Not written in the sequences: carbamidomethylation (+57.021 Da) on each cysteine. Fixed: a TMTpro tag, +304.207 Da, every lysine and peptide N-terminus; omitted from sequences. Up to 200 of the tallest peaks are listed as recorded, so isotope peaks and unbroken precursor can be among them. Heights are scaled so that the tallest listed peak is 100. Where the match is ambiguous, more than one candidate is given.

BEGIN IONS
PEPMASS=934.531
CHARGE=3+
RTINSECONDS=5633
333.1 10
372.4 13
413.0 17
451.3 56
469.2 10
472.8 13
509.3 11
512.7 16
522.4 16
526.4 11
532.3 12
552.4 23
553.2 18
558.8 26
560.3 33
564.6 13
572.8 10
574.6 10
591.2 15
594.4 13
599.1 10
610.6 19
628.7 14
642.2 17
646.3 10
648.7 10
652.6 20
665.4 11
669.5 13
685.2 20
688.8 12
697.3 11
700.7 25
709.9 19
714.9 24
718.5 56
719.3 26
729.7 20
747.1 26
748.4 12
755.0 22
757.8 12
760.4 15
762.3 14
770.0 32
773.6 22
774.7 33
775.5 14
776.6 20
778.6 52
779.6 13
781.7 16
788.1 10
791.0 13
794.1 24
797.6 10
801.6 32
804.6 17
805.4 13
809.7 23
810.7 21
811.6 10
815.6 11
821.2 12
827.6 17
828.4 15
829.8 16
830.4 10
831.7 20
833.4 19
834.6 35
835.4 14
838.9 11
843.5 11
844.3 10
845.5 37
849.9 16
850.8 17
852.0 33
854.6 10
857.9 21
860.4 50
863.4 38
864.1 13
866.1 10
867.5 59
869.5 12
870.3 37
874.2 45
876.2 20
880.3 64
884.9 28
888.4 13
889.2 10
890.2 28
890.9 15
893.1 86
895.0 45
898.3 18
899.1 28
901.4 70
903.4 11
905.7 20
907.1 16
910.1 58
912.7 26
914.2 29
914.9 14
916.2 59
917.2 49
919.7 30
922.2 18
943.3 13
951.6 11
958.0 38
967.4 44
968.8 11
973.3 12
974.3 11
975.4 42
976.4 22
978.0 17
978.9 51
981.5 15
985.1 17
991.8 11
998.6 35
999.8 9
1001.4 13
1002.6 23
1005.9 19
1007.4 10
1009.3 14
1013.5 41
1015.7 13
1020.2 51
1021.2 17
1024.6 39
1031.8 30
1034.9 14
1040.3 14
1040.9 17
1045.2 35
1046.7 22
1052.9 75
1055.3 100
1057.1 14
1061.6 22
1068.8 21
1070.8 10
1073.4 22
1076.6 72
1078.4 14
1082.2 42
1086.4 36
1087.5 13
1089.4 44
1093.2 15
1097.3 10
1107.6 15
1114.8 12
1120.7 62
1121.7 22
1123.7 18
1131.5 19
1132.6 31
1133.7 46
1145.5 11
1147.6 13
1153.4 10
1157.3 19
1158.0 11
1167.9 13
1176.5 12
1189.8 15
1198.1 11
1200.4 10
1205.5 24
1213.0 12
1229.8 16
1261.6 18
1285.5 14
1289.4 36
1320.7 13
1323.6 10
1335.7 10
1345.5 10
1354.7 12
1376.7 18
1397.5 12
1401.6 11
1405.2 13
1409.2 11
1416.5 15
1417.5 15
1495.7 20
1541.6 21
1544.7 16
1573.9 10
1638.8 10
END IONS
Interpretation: SM(+15.99)VREPGEGLAVTVSLIGAYK
Match probability: 0.60
Neutral mass: 2800.571 Da
Labelled peaks: 685.2 (y3); 688.8 (b10++); 770.0 (y12++); 773.6 (b12++); 794.1 (b4); 863.4 (y14++); 874.2 (b14++); 1020.2 (b6); 1021.2 (b6 M+1); 1055.3 (y7); 1082.2 (y18++); 1132.6 (y19++); 1205.5 (y20++); 1354.7 (y10)

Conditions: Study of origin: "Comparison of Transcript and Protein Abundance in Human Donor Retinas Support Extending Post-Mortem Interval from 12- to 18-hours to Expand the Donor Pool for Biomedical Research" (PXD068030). The specimen is from Homo sapiens. Retina punches were lysed in SDS/TEAB by bead beating and sonication, then S-Trap trypsin digested and TMTpro 16-plex labelled. The mixture was split into 20 online high-pH fractions, then run on low-pH 140-min RP LC on an Orbitrap Eclipse with SPS-MS3. Experimental condition: material: retina (macular punch inferior to fovea); mixed in multiplex: post-mortem interval 12 h and 18 h, 7 donors; fraction: high pH fraction 90% acetonitrile. Digestion protease: trypsin. Mass spectrometer: Orbitrap Eclipse. Fragmentation method: CID. Expect fragment mass errors of up to 0.5 m/z.